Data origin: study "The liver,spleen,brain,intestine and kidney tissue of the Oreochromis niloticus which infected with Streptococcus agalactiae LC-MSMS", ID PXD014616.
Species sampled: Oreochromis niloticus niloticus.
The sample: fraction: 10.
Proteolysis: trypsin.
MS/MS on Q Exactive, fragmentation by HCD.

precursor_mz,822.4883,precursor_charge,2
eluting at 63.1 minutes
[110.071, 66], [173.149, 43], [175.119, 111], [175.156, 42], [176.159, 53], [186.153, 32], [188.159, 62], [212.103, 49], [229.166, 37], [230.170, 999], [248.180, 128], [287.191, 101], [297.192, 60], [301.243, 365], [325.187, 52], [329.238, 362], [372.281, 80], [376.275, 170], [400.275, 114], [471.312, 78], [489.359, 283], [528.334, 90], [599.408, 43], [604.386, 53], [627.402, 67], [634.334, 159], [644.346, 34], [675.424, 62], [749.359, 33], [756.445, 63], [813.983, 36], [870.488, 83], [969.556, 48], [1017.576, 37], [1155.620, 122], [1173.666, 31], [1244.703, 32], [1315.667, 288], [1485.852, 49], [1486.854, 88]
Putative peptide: (+229.16)-GLAGVENVADLK(+229.16)
Estimated probability: 99%
Modifications: a TMT 6/10/11-plex tag on the N-terminus and a TMT 6/10/11-plex tag on K12
Elemental formula: C67[13C]8H128N16[15N]2O22
Error: -2.4 ppm
Intensity explained: 55%
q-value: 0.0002
Protein's organism: Oreochromis niloticus
Measured neutral mass: 1642.962 Da
Residues the ladder does not order: none
Fragment ions:
| m/z | ion |
|---|---|
| 376.28 | y1 |
| 489.36 | y2 |
| 604.39 | y3 |
| 675.42 | y4 |
| 1017.58 | y7 |
| 1173.67 | y9 |
| 1244.70 | y10 |
| 287.19 | b1 |
| 400.28 | b2 |
| 471.31 | b3 |
| 528.33 | b4 |
| 627.40 | b5 |
| 756.45 | b6 |
| 870.49 | b7 |
| 969.56 | b8 |
| 1155.62 | b10 |
| 372.28 | a2 |
| 599.41 | a5 |
| 813.98 | precursor-NH3++ |
| 230.17 | tag ion |